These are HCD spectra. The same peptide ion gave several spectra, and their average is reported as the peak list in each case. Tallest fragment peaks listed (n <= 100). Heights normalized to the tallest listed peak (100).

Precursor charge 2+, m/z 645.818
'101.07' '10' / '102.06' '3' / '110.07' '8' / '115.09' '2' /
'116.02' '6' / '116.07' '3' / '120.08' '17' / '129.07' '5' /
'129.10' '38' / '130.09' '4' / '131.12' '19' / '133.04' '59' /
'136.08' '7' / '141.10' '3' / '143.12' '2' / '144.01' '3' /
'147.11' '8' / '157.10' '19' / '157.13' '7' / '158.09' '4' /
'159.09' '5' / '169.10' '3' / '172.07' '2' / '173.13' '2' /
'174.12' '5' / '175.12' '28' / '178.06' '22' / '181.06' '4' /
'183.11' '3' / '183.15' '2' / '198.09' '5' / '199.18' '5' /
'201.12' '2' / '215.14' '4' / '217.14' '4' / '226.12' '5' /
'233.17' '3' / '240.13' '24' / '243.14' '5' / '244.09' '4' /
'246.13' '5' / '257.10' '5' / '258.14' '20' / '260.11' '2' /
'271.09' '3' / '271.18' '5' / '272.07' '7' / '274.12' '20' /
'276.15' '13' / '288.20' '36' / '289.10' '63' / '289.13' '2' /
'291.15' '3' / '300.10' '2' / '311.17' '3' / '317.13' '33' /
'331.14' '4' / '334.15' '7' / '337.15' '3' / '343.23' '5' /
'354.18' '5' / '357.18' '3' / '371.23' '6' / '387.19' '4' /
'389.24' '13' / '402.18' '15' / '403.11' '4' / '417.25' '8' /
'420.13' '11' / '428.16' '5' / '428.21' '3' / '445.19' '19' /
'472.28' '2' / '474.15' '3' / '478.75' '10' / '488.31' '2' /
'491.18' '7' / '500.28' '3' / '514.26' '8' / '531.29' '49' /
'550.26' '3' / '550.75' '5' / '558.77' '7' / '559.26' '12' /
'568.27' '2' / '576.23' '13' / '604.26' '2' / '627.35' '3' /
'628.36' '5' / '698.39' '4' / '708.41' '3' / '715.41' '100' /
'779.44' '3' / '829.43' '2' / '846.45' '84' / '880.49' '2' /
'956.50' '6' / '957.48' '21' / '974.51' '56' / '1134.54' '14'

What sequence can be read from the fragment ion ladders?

Precursor m/z 645.818, charge 2+, neutral mass 1289.621 Da.

y series | from C-terminus | start H2O + H+ (19.018):
y1 175.12: +156.10 = R
y2 288.20: +113.08 = L/I
y3 417.25: +129.05 = E
y4 531.29: +114.04 = N
y6 715.41: +184.12 = maybe A + L/I; order not shown
y7 846.45: +131.04 = M
y8 974.51: +128.06 = Q
y? 1134.54: +160.03 = maybe C + G; order not shown
Last y ion to MH+: 156.09 = maybe R, or G + V; order not shown

In the b series, reading runs from the N-terminus and begins at a proton (1.007):
b? 157.10: +156.09 = maybe R, or G + V; order not shown
b? 317.13: +160.03 = maybe C + G; order not shown
b? 445.19: +128.06 = Q
b? 576.23: +131.04 = M

What the steps support is [156.09 Da][160.03 Da]QM[184.12 Da]NELR; they leave the rest open. L = Leu or Ile.

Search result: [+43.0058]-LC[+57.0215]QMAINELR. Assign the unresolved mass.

156.09: [+43.0058]-L, 156.090 by calculation
160.03: C[+57.0215], 160.031 by calculation
184.12: AI, 184.121 by calculation
The peptide's calculated mass is 1289.622 Da.

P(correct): 0.99
Fragment ions: 175.12: y1, 288.20: y2, 417.25: y3, 531.29: y4, 715.41: y6, 846.45: y7, 974.51: y8, 1134.54: y9, 157.10: b1, 317.13: b2, 445.19: b3, 576.23: b4, 158.09: y1-NH3, 271.18: y2-NH3, 514.26: y4-NH3, 627.35: y5-NH3, 698.39: y6-NH3, 829.43: y7-NH3, 956.50: y8-H2O, 957.48: y8-NH3, 478.75: y8-H2O++, 558.77: y9-H2O++, 559.26: y9-NH3++, 428.16: b3-NH3, 129.10: a1, 215.14: EL-CO internal, 243.14: EL internal, 244.09: NE internal, 260.11: QM internal, 289.10: C[+57.0215]Q internal, 331.14: QMA internal, 357.18: INE internal, 420.13: C[+57.0215]QM internal, 428.21: AINE internal, 491.18: C[+57.0215]QMA internal, 101.07: Imm-Q, 102.06: Imm-E, 133.04: Imm-C(cam)